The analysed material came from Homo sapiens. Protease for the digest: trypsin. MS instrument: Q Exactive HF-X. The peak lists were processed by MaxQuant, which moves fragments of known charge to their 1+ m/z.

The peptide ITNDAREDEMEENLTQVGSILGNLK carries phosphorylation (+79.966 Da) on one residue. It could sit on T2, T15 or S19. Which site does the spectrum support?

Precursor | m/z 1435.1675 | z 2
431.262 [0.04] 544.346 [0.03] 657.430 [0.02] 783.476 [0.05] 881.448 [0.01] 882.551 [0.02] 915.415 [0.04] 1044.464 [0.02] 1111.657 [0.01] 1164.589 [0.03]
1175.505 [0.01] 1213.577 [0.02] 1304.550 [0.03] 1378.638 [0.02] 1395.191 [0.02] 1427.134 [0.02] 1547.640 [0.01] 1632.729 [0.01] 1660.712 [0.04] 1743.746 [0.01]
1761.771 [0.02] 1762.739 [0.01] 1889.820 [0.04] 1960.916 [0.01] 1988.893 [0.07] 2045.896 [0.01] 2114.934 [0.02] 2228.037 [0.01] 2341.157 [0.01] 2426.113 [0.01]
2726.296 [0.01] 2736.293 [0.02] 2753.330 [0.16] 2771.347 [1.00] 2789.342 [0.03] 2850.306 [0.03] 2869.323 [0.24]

Localization to S19 is in line with b15 at 1761.771, b16 at 1889.820 and b17 at 1988.893; localization to T15 is not. Looking at b14 at 1660.712, b16 at 1889.820 and b17 at 1988.893, the match is with S19, not with T2. The residue carrying it is S19: ITNDAREDEMEENLTQVGS[+79.9663]ILGNLK.

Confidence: firm, 99%
Marked peaks: 431.262 y4; 544.346 y5; 657.430 y6; 783.476 y8-H3PO4; 881.448 y8; 882.551 y9-H3PO4; 915.415 b8; 1044.464 b9; 1111.657 y11-H3PO4; 1164.589 y21-H3PO4++; 1175.505 b10; 1213.577 y21++; 1304.550 b11; 1378.638 y24++; 1547.640 b13; 1632.729 a14; 1660.712 b14; 1743.746 b15-H2O; 1761.771 b15; 1889.820 b16; 1988.893 b17; 2045.896 b18; 2114.934 b19-H3PO4; 2228.037 b20-H3PO4; 2426.113 y21; 2869.323 prec